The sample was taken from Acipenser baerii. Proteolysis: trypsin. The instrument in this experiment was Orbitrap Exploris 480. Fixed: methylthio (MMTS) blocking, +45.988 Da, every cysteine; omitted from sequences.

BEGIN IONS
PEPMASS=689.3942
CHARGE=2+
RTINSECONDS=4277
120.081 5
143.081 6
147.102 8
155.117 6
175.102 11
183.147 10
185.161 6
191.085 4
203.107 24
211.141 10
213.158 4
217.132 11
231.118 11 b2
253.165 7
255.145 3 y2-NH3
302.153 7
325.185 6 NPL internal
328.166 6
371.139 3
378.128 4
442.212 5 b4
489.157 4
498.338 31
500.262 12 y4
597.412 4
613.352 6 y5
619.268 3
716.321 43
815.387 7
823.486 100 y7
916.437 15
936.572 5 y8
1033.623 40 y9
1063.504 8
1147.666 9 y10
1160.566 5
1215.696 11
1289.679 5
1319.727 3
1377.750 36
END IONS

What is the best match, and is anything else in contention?
VMNPLPIIPMPR
P(correct): 99%

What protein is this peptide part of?
Zona pellucida sperm-binding protein 3 (ZP3, A0AAD8CSB6, Acipenser oxyrinchus), residues 103 to 114.